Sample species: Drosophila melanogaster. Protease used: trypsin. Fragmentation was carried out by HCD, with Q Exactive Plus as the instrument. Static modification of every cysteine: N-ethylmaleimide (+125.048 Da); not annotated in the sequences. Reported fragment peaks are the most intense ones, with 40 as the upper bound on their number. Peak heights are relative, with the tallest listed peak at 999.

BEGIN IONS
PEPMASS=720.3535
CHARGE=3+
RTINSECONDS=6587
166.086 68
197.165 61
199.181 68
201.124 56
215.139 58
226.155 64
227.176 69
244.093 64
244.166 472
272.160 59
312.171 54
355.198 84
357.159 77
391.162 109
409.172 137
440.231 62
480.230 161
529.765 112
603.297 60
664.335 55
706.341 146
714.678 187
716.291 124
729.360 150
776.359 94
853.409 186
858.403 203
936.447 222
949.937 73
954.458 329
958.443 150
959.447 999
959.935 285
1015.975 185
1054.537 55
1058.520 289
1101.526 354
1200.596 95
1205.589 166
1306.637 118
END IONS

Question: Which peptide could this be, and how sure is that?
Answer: KIGDEYFTFVTECKEPK [0.99]

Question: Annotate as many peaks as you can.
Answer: y2 244.166 | y5 729.360 | y6 858.403 | y7 959.447 | y7^2 480.230 | y8 1058.520 | y8^2 529.765 | y9 1205.589 | y9^2 603.297 | y10 1306.637 | y16^2 1015.975 | b6 706.341 | b7 853.409 | b8 954.458 | b9 1101.526 | b10 1200.596 | b15^2 958.443 | y2-18 226.155 | y3-18 355.198 | b8-18 936.447 | b15-17^2 949.937 | parent-17^3 714.678 | VT internal 201.124 | CK internal 357.159